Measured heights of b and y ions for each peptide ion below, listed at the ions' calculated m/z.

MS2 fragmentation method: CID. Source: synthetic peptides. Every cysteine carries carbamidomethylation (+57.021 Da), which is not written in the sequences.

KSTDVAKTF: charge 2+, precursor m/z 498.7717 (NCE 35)
166.086 | 0.11 "y1"
216.134 | 0.03 "b2"
267.134 | 0.41 "y2"
317.182 | 0.01 "b3"
365.708 | 0.02 "b7²⁺"
395.229 | 0.11 "y3"
416.232 | 0.26 "b8²⁺"
432.209 | 0.22 "b4"
466.266 | 0.14 "y4"
531.277 | 0.10 "b5"
565.334 | 0.17 "y5"
602.314 | 0.20 "b6"
680.361 | 0.06 "y6"
730.409 | 1.00 "b7"
781.409 | 0.12 "y7"
831.457 | 0.04 "b8"
868.441 | 0.39 "y8"

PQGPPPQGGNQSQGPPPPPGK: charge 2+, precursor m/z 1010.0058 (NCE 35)
301.187 | 0.01 "y3"
380.193 | 0.05 "b4"
398.240 | 0.12 "y4"
477.246 | 0.06 "b5"
495.293 | 0.14 "y5"
574.298 | 0.02 "b6"
592.345 | 0.13 "y6"
689.398 | 0.13 "y7"
702.357 | 0.06 "b7"
746.420 | 0.14 "y8"
759.378 | 0.03 "b8"
771.887 | 0.06 "y16²⁺"
816.400 | 0.03 "b9"
820.413 | 0.32 "y17²⁺"
868.939 | 0.77 "y18²⁺"
874.478 | 0.03 "y9"
897.450 | 1.00 "y19²⁺"
930.443 | 0.04 "b10"
961.510 | 0.13 "y10"
1058.501 | 0.04 "b11"
1089.569 | 0.04 "y11"
1145.533 | 0.03 "b12"
1203.612 | 0.05 "y12"
1260.633 | 0.10 "y13"
1273.592 | 0.08 "b13"
1317.655 | 0.21 "y14"
1330.613 | 0.08 "b14"
1427.666 | 0.06 "b15"
1524.719 | 0.05 "b16"
1542.766 | 0.09 "y16"
1621.772 | 0.03 "b17"
1639.819 | 0.09 "y17"
1736.871 | 0.02 "y18"
1793.893 | 0.02 "y19"

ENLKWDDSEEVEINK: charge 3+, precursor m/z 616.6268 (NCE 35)
243.140 | 0.04 "b4²⁺"
244.093 | 0.07 "b2"
252.145 | 0.01 "y4²⁺"
261.156 | 0.19 "y2"
301.679 | 0.09 "y5²⁺"
357.177 | 0.13 "b3"
366.200 | 0.07 "y6²⁺"
374.240 | 0.28 "y3"
393.693 | 0.02 "b6²⁺"
430.722 | 0.09 "y7²⁺"
451.206 | 0.04 "b7²⁺"
474.238 | 0.11 "y8²⁺"
485.272 | 0.19 "b4"
494.722 | 0.05 "b8²⁺"
503.282 | 0.81 "y4"
531.751 | 0.06 "y9²⁺"
559.243 | 0.30 "b9²⁺"
589.265 | 0.14 "y10²⁺"
602.351 | 1.00 "y5"
623.765 | 0.06 "b10²⁺"
671.351 | 0.03 "b5"
673.299 | 0.31 "b11²⁺"
682.304 | 0.09 "y11²⁺"
731.393 | 0.84 "y6"
737.820 | 0.18 "b12²⁺"
746.352 | 0.19 "y12²⁺"
786.378 | 0.13 "b6"
794.362 | 0.18 "b13²⁺"
802.894 | 0.12 "y13²⁺"
851.384 | 0.16 "b14²⁺"
859.915 | 0.05 "y14²⁺"
860.436 | 0.20 "y7"
901.405 | 0.06 "b7"
947.468 | 0.05 "y8"
988.437 | 0.06 "b8"
1062.495 | 0.03 "y9"
1117.480 | 0.05 "b9"
1246.522 | 0.02 "b10"